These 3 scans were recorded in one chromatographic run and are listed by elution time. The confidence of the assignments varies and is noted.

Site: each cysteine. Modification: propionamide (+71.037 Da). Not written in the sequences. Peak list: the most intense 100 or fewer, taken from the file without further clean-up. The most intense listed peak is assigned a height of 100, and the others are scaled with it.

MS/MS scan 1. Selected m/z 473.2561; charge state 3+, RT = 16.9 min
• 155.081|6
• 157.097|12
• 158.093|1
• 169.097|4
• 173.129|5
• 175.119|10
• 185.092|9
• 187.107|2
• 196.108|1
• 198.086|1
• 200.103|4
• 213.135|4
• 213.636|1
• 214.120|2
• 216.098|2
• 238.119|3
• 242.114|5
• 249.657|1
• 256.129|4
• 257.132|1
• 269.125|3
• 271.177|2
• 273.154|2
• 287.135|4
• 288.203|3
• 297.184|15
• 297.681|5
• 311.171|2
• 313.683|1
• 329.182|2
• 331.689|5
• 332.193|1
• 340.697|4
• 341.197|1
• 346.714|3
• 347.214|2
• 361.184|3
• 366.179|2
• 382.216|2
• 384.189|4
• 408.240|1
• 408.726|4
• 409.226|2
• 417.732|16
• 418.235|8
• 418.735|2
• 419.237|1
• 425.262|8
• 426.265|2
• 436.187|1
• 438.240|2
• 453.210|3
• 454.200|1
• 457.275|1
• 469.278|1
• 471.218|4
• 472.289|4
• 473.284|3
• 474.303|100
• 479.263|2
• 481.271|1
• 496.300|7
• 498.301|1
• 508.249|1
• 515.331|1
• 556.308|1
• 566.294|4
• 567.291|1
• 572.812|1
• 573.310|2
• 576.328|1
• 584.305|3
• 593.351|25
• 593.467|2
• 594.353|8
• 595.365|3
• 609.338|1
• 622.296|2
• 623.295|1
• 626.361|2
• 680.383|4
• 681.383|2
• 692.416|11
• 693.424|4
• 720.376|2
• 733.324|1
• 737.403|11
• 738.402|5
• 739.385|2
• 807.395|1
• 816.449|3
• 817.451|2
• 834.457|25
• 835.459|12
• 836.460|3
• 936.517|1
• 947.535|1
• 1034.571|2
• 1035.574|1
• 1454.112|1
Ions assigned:
| m/z | ion |
|---|---|
| 593.351 | y5 |
| 834.457 | y8 |
| 417.732 | y8++ |
| 835.459 | y8 M+1 |
| 157.097 | a2 |
| 737.403 | y7 |
| 175.119 | y1 |
| 185.092 | b2 |
| 594.353 | y5 M+1 |
| 425.262 | y3 |
| 418.235 | y8++ M+1 |
| 496.300 | y4 |
| 155.081 | PG internal |
| 738.402 | y7 M+1 |
| 331.689 | y6-H2O++ |
| 242.114 | PGS internal |
| 384.189 | b4 |
| 213.135 | y3++ |
| 200.103 | AQ internal |
| 256.129 | b3 |
| 340.697 | y6++ |
| 680.383 | y6 |
| 169.097 | PA internal |
| 566.294 | b6-H2O |
| 287.135 | AQS internal |
| 471.218 | b5 |
| 408.726 | y8-H2O++ |
| 584.305 | b6 |
| 238.119 | b3-H2O |
| 269.125 | AQS-H2O internal |
| 453.210 | b5-H2O |
| 288.203 | y2 |
| 836.460 | y8 M+2 |
| 816.449 | y8-H2O |
| 271.177 | y2-NH3 |
| 1034.571 | y10 |
| 216.098 | QS internal |
| 426.265 | y3 M+1 |
| 573.310 | y11-NH3++ |
| 418.735 | y8++ M+2 |
| 366.179 | b4-H2O |
| 409.226 | y8-H2O++ M+1 |
| 681.383 | y6 M+1 |
| 329.182 | QSL internal |
| 817.451 | y8-H2O M+1 |
| 311.171 | QSL-H2O internal |
| 198.086 | QS-H2O internal |
| 572.812 | y11-H2O++ |
| 419.237 | PAHL internal |
| 341.197 | y6++ M+1 |
| 158.093 | y1-NH3 |
| 332.193 | y6-H2O++ M+1 |
| 556.308 | a6 |
| 576.328 | y5-NH3 |
| 807.395 | b9-H2O |
| 1035.574 | y10 M+1 |
| 257.132 | b3 M+1 |
| 947.535 | y9 |
| 213.636 | y3++ M+1 |
Potential peptides:
#1 SPAQSLPGSPAHLR	almost certain, 99%
Chemical formula: C61H100N20O19
Calculated mass: 1416.7474 Da
Intensity explained: 58%
Observed mass: 1416.746 Da
Order taken from the database: S1-P2

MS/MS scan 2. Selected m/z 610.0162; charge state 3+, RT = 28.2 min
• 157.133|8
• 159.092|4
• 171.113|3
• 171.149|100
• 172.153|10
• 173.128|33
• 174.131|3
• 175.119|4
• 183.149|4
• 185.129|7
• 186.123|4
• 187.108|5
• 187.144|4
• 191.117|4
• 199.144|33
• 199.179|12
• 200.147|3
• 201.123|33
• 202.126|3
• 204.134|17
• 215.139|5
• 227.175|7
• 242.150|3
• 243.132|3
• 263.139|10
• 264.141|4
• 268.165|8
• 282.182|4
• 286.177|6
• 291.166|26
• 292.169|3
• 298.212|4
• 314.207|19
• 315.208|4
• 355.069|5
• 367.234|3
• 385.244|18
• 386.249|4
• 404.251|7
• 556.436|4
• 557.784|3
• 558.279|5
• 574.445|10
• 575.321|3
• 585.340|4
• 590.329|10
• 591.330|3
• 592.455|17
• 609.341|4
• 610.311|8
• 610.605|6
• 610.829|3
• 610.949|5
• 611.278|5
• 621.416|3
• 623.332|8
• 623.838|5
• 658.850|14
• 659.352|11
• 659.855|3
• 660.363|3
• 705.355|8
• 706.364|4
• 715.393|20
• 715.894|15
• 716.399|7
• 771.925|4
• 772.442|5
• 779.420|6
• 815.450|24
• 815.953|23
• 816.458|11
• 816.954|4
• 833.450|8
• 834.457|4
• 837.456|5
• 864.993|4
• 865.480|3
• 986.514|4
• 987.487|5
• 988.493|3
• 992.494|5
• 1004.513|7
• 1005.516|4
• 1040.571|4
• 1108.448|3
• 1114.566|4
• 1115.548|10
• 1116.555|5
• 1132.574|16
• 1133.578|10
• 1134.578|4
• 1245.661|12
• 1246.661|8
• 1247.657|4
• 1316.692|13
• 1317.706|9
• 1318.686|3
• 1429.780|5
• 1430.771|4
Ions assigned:
| m/z | ion |
|---|---|
| 171.149 | a2 |
| 199.144 | b2 |
| 291.166 | y3 |
| 815.450 | y14++ |
| 815.953 | y14++ M+1 |
| 385.244 | b4 |
| 204.134 | y2 |
| 816.458 | y14++ M+2 |
| 590.329 | y5 |
| 172.153 | a2 M+1 |
| 268.165 | b3-H2O |
| 404.251 | y4 |
| 286.177 | b3 |
| 187.108 | y2-NH3 |
| 992.494 | y8 |
| 159.092 | Imm-W |
| 186.123 | y2-H2O |
| 386.249 | b4 M+1 |
| 816.954 | y14++ M+3 |
| 771.925 | y13++ |
| 864.993 | y15++ |
| 367.234 | b4-H2O |
| 200.147 | b2 M+1 |
| 591.330 | y5 M+1 |
| 292.169 | y3 M+1 |
Potential peptides:
#1 VVSVLPIQHQHWLSGK	more likely than not, 75%
Observed mass: 1827.027 Da

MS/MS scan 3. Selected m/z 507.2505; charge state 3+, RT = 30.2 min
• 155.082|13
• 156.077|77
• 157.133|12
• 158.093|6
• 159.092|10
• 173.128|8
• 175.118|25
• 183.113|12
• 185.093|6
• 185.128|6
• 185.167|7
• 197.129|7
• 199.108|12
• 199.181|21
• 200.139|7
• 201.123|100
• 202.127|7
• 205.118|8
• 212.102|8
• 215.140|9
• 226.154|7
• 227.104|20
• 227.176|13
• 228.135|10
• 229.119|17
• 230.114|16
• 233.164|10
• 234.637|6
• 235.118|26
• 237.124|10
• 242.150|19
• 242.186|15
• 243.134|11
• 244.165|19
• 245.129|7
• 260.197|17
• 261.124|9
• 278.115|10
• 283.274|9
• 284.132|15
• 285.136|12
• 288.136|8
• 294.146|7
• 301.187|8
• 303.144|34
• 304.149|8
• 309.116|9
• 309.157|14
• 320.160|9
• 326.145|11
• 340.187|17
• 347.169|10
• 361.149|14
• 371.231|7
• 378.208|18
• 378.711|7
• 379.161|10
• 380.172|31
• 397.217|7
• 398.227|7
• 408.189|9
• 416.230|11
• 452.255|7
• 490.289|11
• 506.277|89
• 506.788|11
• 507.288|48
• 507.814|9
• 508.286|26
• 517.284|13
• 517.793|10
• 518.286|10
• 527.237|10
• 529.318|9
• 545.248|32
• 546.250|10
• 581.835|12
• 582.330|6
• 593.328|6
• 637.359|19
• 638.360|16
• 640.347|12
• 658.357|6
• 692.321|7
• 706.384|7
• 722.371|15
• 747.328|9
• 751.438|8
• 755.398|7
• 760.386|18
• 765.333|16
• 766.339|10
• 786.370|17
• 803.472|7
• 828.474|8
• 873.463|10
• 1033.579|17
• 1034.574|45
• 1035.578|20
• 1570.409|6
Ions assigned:
| m/z | ion |
|---|---|
| 156.077 | y1 |
| 303.144 | y2 |
| 545.248 | b4 |
| 380.172 | b3-H2O |
| 235.118 | b2 |
| 378.208 | y6++ |
| 340.187 | PEL internal |
| 765.333 | b6 |
| 285.136 | y2-H2O |
| 640.347 | y5-H2O |
| 416.230 | y3 |
| 527.237 | b4-H2O |
| 546.250 | b4 M+1 |
| 766.339 | b6 M+1 |
| 747.328 | b6-H2O |
| 529.318 | y4 |
| 408.189 | PYF internal |
| 304.149 | y2 M+1 |
| 755.398 | y6 |
| 378.711 | y6++ M+1 |
| 658.357 | y5 |
Potential peptides:
#1 HPYFYGPELLFH	almost certain, 99%
Chemical formula: C77H98N16O17
Calculated mass: 1518.7296 Da
Intensity explained: 25%
Observed mass: 1518.730 Da
Order taken from the database: H1-P2, Y3-F4, Y5-G6

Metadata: The protein sample was treated with trypsin for digestion. Spectra from Orbitrap Exploris 240, fragmentation method HCD.